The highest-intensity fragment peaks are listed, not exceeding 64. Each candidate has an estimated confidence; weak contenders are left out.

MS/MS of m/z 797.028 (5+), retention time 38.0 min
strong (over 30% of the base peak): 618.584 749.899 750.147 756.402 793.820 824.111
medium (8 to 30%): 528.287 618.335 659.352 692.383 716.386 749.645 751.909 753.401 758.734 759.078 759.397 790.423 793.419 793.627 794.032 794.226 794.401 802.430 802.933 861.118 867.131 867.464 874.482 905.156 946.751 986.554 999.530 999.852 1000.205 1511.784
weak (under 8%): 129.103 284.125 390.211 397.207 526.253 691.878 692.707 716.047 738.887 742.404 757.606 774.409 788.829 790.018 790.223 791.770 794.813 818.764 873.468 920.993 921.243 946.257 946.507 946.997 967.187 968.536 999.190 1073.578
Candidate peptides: {"LSTGEKEKLPGELEPVQATQNKTGKYVPPSLRDGASR": "90%"}
Molecular formula: C172H286N50O58
Protein: Eukaryotic translation initiation factor 3 subunit G (EIF3G, O75821)
Position in protein: 188-224
Species: Homo sapiens
Neutral mass: 3980.104 Da
Stretches of unproven order: L1-K8, P10-L13, T19-K22, G24-K25, Y26-V27, P28-S30, L31-D33, G34-R37
Fragment ions: 284.125 [int. PGE], 390.211 [y4], 397.207 [int. LPGE], 526.253 [int. PGELE], 528.287 [y10^2], 659.352 [y12^2], 691.878 [b13^2], 692.383 [y19^3], 716.047 [y20^3], 716.386 [y20^3 13C], 751.909 [y14^2], 756.402 [b14^2], 758.734 [y21^3], 774.409 [y7], 791.770 [y22^3], 793.419 [b22^3], 793.627 [precursor-NH3^5], 802.430 [y15^2], 802.933 [y15^2 13C], 824.111 [y23^3], 867.131 [y24^3], 867.464 [y24^3 13C], 873.468 [b8], 968.536 [b9-H2O], 986.554 [b9], 999.190 [y28^3], 999.530 [y28^3 13C], 1073.578 [y20^2], 1511.784 [b14]

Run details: Taxonomy: Homo sapiens. Fragmentation method: HCD.